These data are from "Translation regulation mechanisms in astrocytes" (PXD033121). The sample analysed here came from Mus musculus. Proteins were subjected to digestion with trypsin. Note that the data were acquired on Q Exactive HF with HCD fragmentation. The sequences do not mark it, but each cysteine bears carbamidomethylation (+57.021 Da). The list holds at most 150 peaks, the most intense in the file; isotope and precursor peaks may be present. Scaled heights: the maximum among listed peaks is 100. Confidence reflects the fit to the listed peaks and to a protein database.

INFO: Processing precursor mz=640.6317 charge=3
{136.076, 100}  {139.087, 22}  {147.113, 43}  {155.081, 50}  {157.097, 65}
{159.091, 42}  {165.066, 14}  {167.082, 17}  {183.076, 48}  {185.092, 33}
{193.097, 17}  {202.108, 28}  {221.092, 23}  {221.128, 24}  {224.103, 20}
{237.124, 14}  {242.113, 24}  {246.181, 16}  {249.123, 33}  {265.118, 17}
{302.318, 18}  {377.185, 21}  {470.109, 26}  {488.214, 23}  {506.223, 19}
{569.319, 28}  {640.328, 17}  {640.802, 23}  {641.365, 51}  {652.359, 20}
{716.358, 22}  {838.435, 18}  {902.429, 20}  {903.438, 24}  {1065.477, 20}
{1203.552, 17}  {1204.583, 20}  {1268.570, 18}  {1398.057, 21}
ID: [Delta:H(2)C(2)]-ASGYTFTTYWM[Oxidation]HWVK
Posterior probability: 0.85
Other candidates: none close
PTMs: an acetaldehyde adduct on the N-terminus and oxidation on M11
Precursor mass error: +1.1 ppm
Bond coverage: 8 of 14
Species: Mus musculus
Measured neutral mass: 1918.873 Da
Residues the ladder does not order: A1-S2, Y4-T5, F6-Y9, H12-W13
Fragment ions:
m/z 147.113: y1
m/z 246.181: y2
m/z 569.319: y4
m/z 716.358: y5
m/z 902.429: y6
m/z 185.092: b2
m/z 242.113: b3
m/z 506.223: b5
m/z 652.359: y5-CH4SO
m/z 838.435: y6-CH4SO
m/z 167.082: b2-H2O
m/z 224.103: b3-H2O
m/z 488.214: b5-H2O
m/z 157.097: a2
m/z 193.097: int(GY-CO)
m/z 221.092: int(GY)
m/z 221.128: int(TF-CO)
m/z 237.124: int(YT-CO)
m/z 249.123: int(TF)
m/z 265.118: int(YT)
m/z 136.076: immonium Y
m/z 159.091: immonium W